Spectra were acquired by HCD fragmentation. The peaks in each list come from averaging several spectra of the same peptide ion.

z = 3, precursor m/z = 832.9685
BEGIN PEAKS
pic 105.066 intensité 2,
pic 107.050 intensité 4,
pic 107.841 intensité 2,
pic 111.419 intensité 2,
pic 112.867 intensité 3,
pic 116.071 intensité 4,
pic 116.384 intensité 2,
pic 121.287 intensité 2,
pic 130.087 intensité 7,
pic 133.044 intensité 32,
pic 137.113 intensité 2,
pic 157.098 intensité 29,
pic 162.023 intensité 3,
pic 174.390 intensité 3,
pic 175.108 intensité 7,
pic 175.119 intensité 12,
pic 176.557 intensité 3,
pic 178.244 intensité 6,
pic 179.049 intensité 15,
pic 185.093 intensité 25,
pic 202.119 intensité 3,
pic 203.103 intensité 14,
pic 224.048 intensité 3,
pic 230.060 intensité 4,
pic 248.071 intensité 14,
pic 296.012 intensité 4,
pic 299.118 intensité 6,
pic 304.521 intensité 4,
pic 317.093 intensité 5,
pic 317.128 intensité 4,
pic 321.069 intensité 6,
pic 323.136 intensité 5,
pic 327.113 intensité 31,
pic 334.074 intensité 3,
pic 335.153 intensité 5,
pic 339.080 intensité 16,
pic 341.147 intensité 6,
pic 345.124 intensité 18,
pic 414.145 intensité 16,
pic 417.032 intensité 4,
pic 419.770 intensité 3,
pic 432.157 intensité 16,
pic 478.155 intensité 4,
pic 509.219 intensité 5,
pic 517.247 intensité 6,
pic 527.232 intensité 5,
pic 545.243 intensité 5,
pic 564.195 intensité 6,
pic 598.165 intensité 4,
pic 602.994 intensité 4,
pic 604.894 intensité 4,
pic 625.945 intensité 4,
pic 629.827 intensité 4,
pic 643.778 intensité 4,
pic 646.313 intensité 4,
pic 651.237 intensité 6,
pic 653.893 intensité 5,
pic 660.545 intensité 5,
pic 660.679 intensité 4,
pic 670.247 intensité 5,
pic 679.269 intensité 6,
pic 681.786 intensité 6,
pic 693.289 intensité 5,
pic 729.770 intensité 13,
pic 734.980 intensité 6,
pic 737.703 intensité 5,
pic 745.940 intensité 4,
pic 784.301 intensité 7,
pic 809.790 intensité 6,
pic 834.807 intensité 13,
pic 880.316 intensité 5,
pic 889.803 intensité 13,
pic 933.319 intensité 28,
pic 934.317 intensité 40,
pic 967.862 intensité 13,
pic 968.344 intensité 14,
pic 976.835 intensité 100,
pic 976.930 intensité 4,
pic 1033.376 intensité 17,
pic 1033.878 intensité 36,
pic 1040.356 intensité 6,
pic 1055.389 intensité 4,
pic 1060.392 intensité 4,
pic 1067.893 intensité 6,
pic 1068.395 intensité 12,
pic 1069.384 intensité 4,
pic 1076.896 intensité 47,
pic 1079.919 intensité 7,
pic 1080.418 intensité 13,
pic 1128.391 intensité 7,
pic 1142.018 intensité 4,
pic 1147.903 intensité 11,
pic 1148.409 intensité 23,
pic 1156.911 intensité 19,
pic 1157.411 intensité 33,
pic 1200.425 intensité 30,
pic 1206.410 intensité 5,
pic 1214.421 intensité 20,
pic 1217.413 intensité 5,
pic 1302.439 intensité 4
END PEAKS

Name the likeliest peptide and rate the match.
* PSC(cam)SISSC(cam)C(cam)RPSC(cam)C(cam)ESSC(cam)C(cam)R (very strong)

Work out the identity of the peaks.
133.044 Imm-C(cam) | 157.098 a2 | 175.119 y1 | 185.093 b2 | 230.060 int(SC(cam)-H2O) | 248.071 int(SC(cam)) | 317.128 a3 | 321.069 int(C(cam)C(cam)) | 327.113 b3-H2O | 335.153 y2 | 345.124 b3 | 414.145 b4-H2O | 432.157 b4 | 478.155 y3-NH3 | 517.247 a5 | 527.232 b5-H2O | 545.243 b5 | 564.195 y4-H2O | 651.237 y5-H2O | 729.770 y11^2 | 809.790 y12^2 | 889.803 y13^2 | 933.319 y14^2 | 976.835 y15^2 | 1033.376 y16^2 | 1033.878 y16^2 isotope | 1067.893 y17-H2O^2 | 1068.395 y17-H2O^2 isotope | 1076.896 y17^2 | 1147.903 y18-H2O^2 | 1148.409 y18-H2O^2 isotope | 1156.911 y18^2 | 1157.411 y18^2 isotope | 1200.425 y19^2 | 1302.439 y10

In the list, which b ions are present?
b2, b3, b4 and b5.

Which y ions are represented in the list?
y1, y2, y10, y11, y12, y13, y14, y15, y16, y17, y18 and y19.

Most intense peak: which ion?
m/z 976.835 represents y15^2, namely the last 15 residues (SSCCRPSCCESSCCR), charge 2+.

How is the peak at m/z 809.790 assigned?
The signal at m/z 809.790 is annotated y12^2: the last 12 residues (CRPSCCESSCCR), charge 2+.